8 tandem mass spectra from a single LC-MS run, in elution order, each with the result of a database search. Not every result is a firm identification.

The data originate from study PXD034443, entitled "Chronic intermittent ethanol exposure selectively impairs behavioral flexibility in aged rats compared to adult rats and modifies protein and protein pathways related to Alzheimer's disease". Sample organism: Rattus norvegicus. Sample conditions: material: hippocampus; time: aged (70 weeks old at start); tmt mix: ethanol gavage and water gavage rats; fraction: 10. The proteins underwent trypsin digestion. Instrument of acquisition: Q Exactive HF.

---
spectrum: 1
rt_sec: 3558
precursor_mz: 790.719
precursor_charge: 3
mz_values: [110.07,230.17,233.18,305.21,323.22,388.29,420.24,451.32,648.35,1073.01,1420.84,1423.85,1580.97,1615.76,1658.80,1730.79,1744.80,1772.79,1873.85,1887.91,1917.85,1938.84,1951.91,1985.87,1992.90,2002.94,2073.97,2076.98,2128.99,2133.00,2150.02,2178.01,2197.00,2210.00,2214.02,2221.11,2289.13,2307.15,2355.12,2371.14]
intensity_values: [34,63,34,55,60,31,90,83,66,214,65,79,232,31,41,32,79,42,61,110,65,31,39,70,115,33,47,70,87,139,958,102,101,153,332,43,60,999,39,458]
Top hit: [TMTpro]-DVEMGNSVIEENEM[Oxidation]K[TMTpro] and a sodium ion in place of a proton (+21.982 Da), position not fixed by the fragments [less likely]; else [TMTpro]-DVEM[Oxidation]GNSVIEENEMK[TMTpro] plus a sodium ion in place of a proton (+21.982 Da), site not determined [less likely]
Localization is not certain.
Peak labels for the first candidate:
- y1, 451.32
- b1, 420.24
- b3, 648.35
- b13, 1772.79
- y12-64, 1658.80
- a13, 1744.80
- intact tag, 305.21

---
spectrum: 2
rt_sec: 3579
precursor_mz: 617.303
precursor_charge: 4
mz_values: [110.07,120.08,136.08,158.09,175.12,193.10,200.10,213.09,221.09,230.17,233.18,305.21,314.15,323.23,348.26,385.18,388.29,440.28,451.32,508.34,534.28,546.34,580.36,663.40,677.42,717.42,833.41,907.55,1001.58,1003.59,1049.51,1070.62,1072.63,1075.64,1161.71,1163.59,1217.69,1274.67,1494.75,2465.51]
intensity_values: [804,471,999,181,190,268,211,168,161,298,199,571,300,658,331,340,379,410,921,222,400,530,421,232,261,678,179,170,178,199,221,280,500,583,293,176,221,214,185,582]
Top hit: NAQAIEDMVGYAQETQHEK[TMTpro] [highly likely]
Theoretical neutral mass: 2465.1817 Da; Protein's organism: Rattus norvegicus
Peak labels:
- y1, 451.32
- y2, 580.36
- y3, 717.42
- y8, 1274.67
- y10, 1494.75
- b3, 314.15
- b4, 385.18
- a2, 158.09
- imm(H), 110.07
- imm(Y), 136.08
- intact tag, 305.21

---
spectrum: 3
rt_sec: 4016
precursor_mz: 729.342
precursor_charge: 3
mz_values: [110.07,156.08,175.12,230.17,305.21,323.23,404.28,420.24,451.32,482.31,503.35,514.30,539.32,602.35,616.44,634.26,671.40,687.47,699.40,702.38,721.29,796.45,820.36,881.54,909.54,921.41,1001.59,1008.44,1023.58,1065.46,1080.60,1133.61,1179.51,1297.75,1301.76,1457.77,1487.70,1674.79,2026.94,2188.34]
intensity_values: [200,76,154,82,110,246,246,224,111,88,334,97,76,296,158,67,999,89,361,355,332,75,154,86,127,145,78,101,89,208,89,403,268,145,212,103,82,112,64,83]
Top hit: [TMTpro]-DLS[Phospho]PPLNGSTVSC[Carbamidomethyl]SPDR [highly likely]
Theoretical neutral mass: 2185.0047 Da
Peak labels:
- y1, 175.12
- y5, 634.26
- y6, 721.29
- y7, 820.36
- y8, 921.41
- y9, 1008.44
- y10, 1065.46
- y11, 1179.51
- b1, 420.24
- b3-98, 602.35
- b4-98, 699.40
- b5-98, 796.45
- b6-98, 909.54
- b7-98, 1023.58
- b8-98, 1080.60
- intact tag, 305.21

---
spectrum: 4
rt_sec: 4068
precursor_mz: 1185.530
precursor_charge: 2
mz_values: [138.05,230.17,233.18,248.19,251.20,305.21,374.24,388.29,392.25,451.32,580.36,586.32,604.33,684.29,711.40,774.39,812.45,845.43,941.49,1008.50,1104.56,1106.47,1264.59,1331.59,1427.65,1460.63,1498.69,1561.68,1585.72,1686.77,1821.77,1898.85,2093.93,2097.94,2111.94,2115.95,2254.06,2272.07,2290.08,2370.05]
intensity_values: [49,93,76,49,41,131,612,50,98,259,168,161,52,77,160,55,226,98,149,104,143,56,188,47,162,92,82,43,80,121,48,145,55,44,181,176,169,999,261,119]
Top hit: [TMTpro]-S[Phospho]PDTSAYC[Carbamidomethyl]YETMEK[TMTpro] [almost certain]
Theoretical neutral mass: 2369.0454 Da; Protein's organism: Rattus norvegicus
Peak labels:
- y1, 451.32
- y2, 580.36
- y3, 711.40
- y4, 812.45
- y5, 941.49
- y6, 1104.56
- y7, 1264.59
- y8, 1427.65
- y9, 1498.69
- y10, 1585.72
- y11, 1686.77
- y13, 1898.85
- b3, 684.29
- b7, 1106.47
- b3-98, 586.32
- b5-98, 774.39
- b6-98, 845.43
- b7-98, 1008.50
- b9-98, 1331.59
- b10-98, 1460.63
- b11-98, 1561.68
- b13-98, 1821.77
- prec, 2370.05
- intact tag, 305.21

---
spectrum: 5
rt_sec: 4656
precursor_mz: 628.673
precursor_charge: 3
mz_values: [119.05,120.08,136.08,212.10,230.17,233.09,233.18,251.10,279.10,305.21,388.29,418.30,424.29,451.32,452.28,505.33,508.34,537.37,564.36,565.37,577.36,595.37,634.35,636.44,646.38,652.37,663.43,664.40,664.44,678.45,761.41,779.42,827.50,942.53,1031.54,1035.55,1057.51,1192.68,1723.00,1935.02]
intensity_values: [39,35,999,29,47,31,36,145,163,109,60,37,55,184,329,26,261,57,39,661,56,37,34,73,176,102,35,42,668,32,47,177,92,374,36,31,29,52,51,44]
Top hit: [TMTpro]-FLVYDYDS[Dehydrated]SGK[TMTpro] [more likely than not]; else [TMTpro]-FLVYDYDSS[Dehydrated]GK[TMTpro] [less likely]
Localization is not certain.
Protein's organism: Rattus norvegicus
Peak labels for the first candidate:
- y1, 451.32
- y2, 508.34
- y3, 595.37
- y4, 664.40
- y5, 779.42
- y7, 1057.51
- b1, 452.28
- b2, 565.37
- b3, 664.44
- b4, 827.50
- b5, 942.53
- y3-18, 577.36
- y4-18, 646.38
- y5-18, 761.41
- a1, 424.29
- a2, 537.37
- a3, 636.44
- internal-YD-28, 251.10
- internal-YD, 279.10
- imm(F), 120.08
- imm(Y), 136.08
- intact tag, 305.21

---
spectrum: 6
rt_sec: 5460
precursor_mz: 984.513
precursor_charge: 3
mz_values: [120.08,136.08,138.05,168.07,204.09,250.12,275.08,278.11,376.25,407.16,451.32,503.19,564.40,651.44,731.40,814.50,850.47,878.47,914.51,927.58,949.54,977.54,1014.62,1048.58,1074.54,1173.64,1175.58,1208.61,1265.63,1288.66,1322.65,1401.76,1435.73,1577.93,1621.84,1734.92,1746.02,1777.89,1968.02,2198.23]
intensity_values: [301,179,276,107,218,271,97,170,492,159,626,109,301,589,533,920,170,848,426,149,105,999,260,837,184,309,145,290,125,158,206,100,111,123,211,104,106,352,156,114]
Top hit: [TMTpro]-APSGNFVAC[Carbamidomethyl]GGLDNIC[Carbamidomethyl]SIYSLK[TMTpro] [almost certain]
Theoretical neutral mass: 2950.5178 Da; Peptide ends: one end was not made by the enzyme
Peak labels:
- y1, 451.32
- y2, 564.40
- y3, 651.44
- y4, 814.50
- y5, 927.58
- y6, 1014.62
- b1, 376.25
- b5, 731.40
- b6, 878.47
- b7, 977.54
- b8, 1048.58
- b9, 1208.61
- b10, 1265.63
- b11, 1322.65
- b12, 1435.73
- b15, 1777.89
- a6, 850.47
- a7, 949.54
- internal-C[Carbamidomethyl]GG, 275.08
- internal-DNIC[Carbamidomethyl], 503.19
- imm(F), 120.08
- imm(Y), 136.08

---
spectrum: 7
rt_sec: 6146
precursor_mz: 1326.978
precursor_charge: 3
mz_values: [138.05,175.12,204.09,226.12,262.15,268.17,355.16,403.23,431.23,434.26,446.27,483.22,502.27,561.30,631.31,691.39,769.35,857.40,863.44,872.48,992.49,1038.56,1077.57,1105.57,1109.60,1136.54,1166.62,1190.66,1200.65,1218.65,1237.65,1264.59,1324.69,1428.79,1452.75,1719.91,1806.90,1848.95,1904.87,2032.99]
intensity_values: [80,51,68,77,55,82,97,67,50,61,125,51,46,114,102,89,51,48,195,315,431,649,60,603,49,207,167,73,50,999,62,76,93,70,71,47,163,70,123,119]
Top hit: [TMTpro]-EGSLGDELLPLGYAEPEPQEGASAGAPS[Phospho]PTLDLASR [almost certain]
Theoretical neutral mass: 3977.9108 Da; Protein's organism: Rattus norvegicus
Peak labels:
- y1, 175.12
- y2, 262.15
- y4, 446.27
- y5, 561.30
- y8, 872.48
- y10, 1136.54
- y12, 1264.59
- y19, 1904.87
- b1, 434.26
- b4, 691.39
- b6, 863.44
- b7, 992.49
- b8, 1105.57
- b9, 1218.65
- b11, 1428.79
- b14, 1719.91
- b15, 1848.95
- y10-98, 1038.56
- y11-98, 1109.60
- y12-98, 1166.62
- y13-98, 1237.65
- y14-98, 1324.69
- y16-98, 1452.75
- y19-98, 1806.90
- y21-98, 2032.99
- b9-18, 1200.65
- a8, 1077.57
- a9, 1190.66
- internal-PQ, 226.12
- internal-PLG, 268.17
- internal-EPQ, 355.16
- internal-PLGY, 431.23
- internal-PQEGA, 483.22
- internal-PLGYA, 502.27
- internal-PLGYAE, 631.31

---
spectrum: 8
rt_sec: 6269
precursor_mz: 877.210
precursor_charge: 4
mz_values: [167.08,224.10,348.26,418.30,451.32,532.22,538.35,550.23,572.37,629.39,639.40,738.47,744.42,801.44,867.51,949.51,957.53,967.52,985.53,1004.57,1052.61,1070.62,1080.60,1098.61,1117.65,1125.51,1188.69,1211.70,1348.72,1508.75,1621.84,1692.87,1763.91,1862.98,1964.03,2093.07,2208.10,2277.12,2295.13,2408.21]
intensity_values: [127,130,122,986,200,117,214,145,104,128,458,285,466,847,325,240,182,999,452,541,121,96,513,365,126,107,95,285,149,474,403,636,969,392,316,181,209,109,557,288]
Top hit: [TMTpro]-LPGGN[Deamidated]GPSILSDETVAAIC[Carbamidomethyl]C[Carbamidomethyl]ALHEVTSK[TMTpro] [almost certain]
Theoretical neutral mass: 3504.8090 Da
Peak labels:
- y1, 451.32
- y2, 538.35
- y3, 639.40
- y4, 738.47
- y5, 867.51
- y6, 1004.57
- y7, 1117.65
- y8, 1188.69
- y9, 1348.72
- y10, 1508.75
- y11, 1621.84
- y12, 1692.87
- y13, 1763.91
- y14, 1862.98
- y15, 1964.03
- y16, 2093.07
- y17, 2208.10
- y18, 2295.13
- y19, 2408.21
- b1, 418.30
- b3, 572.37
- b4, 629.39
- b5, 744.42
- b6, 801.44
- b8, 985.53
- b9, 1098.61
- b10, 1211.70
- y18-18, 2277.12
- b8-18, 967.52
- b9-18, 1080.60
- a8, 957.53
- a9, 1070.62